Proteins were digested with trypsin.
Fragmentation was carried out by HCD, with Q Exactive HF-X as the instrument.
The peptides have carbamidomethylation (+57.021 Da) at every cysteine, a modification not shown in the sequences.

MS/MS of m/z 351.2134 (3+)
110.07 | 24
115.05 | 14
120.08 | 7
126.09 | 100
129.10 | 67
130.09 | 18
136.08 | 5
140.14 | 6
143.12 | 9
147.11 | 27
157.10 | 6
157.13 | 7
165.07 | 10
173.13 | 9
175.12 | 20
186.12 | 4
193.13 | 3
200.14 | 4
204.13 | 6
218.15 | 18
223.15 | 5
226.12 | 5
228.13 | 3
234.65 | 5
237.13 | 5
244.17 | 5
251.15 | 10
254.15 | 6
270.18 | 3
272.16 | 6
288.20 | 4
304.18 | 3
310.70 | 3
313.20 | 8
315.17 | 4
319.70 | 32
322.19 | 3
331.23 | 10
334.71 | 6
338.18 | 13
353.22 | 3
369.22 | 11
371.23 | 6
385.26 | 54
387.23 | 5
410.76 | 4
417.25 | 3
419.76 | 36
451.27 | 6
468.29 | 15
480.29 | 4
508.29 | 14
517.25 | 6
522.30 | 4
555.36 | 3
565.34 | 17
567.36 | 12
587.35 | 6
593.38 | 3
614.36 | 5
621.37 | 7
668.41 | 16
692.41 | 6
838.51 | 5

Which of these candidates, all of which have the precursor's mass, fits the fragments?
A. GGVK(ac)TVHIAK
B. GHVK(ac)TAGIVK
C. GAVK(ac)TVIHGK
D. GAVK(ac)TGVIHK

Pick A, GGVK(ac)TVHIAK. Matched b and y ion counts: 11 for A, 2 for B, 3 for C and 2 for D.

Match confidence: 0.99
Fragment annotation: imm H = 110.07, b(2) = 115.05, imm K(ac)-NH3 = 126.09, y(1)-H2O = 129.10, y(1)-NH3 = 130.09, imm K(ac) = 143.12, y(1) = 147.11, a(3) = 186.12, y(2)-H2O = 200.14, y(2) = 218.15, y(4) 2+ = 234.65, y(8) 3+ = 313.20, HIA internal = 322.19, y(3) = 331.23, y(6) 2+ = 334.71, TVH internal = 338.18, y(7)-H2O 2+ = 410.76, y(7) 2+ = 419.76, y(4)-NH3 = 451.27, y(4) = 468.29, K(ac)TVH internal = 508.29, y(5) = 567.36, y(6) = 668.41, y(7) = 838.51